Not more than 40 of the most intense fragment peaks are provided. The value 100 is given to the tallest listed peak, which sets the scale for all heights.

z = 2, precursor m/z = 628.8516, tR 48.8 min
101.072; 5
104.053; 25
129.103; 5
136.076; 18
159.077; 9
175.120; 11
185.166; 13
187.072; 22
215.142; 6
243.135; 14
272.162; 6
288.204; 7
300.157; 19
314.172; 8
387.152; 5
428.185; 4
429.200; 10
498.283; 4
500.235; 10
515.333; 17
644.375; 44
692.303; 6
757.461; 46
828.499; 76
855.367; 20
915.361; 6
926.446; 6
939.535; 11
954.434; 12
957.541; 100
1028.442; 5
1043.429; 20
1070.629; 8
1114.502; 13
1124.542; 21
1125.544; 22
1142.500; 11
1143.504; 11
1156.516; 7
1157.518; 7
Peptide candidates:
1. DAIEAIENLIR | 99%
Modified residues: none
Formula: C54H93N15O19
Precursor error: +9.1 ppm
Matched intensity: 63%
Backbone bonds with an ion: 8 of 10
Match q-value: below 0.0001
Protein: TPR domain protein (DVU_1583, Q72BQ1)
Location: 64-74
Protein's organism: Nitratidesulfovibrio vulgaris
Assignments:
101.072; 5 ?
104.053; 25 ?
129.103; 5 ?
136.076; 18 ?
159.077; 9 a2
175.120; 11 y1
185.166; 13 ?
187.072; 22 b2
215.142; 6 internal IE-CO
243.135; 14 internal IE
272.162; 6 a3
288.204; 7 y2
300.157; 19 b3
314.172; 8 internal AIE
387.152; 5 ?
428.185; 4 ?
429.200; 10 b4
498.283; 4 ?
500.235; 10 b5
515.333; 17 y4
644.375; 44 y5
692.303; 6 ?
757.461; 46 y6
828.499; 76 y7
855.367; 20 ?
915.361; 6 ?
926.446; 6 ?
939.535; 11 y8-H2O
954.434; 12 ?
957.541; 100 y8
1028.442; 5 ?
1043.429; 20 ?
1070.629; 8 y9
1114.502; 13 ?
1124.542; 21 ?
1125.544; 22 ?
1142.500; 11 ?
1143.504; 11 ?
1156.516; 7 ?
1157.518; 7 ?

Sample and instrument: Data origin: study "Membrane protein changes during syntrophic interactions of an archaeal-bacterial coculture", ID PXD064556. Species in the dataset: Nitratidesulfovibrio vulgaris str. Hildenborough and Methanococcus maripaludis S2. Enzymatic digestion was performed using trypsin. Tandem mass spectra were obtained on Orbitrap Exploris 480 by means of HCD fragmentation.